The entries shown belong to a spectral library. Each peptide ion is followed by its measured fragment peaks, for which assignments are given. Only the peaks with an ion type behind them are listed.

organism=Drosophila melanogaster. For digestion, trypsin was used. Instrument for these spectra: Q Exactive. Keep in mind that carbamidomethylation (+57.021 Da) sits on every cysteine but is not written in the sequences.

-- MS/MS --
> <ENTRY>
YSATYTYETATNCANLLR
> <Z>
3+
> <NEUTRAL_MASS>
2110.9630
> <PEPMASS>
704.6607
#Peak m/z	norm. int.	Ion
102.055	8	E immonium
136.076	100	Y immonium
145.097	7	AT-CO internal
173.092	5	AT internal
175.119	30	y1
216.097	54	TN internal
223.107	19	a2
233.092	17	b2-H2O
237.123	18	TY-CO internal
251.102	18	b2
265.118	14	TY internal
287.135	14	ATN internal
288.202	17	y2
293.114	11	YE internal
304.129	12	b3-H2O
401.286	15	y3
515.329	36	y4
586.367	56	y5
746.399	59	y6
843.407	9	y7-NH3
860.439	78	y7
961.497	44	y8
1015.501	8	y9-NH3
1032.526	10	y9
1133.567	14	y10
1244.594	6	y11-H2O
How sure: 0.99

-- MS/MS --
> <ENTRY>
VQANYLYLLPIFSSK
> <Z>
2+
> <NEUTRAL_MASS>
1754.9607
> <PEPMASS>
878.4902
#Peak m/z	norm. int.	Ion
101.071	13	Q immonium
120.081	5	F immonium
129.102	7	y1-H2O
136.076	12	Y immonium
147.113	4	y1
183.150	9	LP-CO internal
186.088	4	AN internal
200.139	3	a2
211.108	15	b2-NH3
211.144	9	LP internal
228.134	48	b2
234.145	6	y2
277.156	6	YL internal
278.114	4	NY internal
299.172	13	b3
314.145	5	QAN internal
321.177	10	y3
349.149	14	ANY internal
390.238	7	LYL internal
391.197	6	NYL internal
396.186	4	b4-NH3
413.216	5	b4
462.234	4	ANYL internal
468.245	20	y4
477.209	3	QANY internal
559.250	7	b5-NH3
576.277	9	b5
672.336	5	b6-NH3
678.383	100	y6
791.469	42	y7
904.554	23	y8
1067.614	60	y9
1180.701	22	y10
How sure: 0.99

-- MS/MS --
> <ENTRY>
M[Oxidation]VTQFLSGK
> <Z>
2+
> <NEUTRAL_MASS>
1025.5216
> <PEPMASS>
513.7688
#Peak m/z	norm. int.	Ion
101.071	22	Q immonium
120.081	81	F immonium
147.113	59	y1
183.113	16	b2-CH4SO
204.134	46	y2
219.116	100	a2
247.110	12	b2
291.165	53	y3
404.249	25	y4
481.771	10	parent-CH4SO^2
505.255	8	parent-NH3^2
551.315	23	y5
780.426	78	y7
How sure: 0.99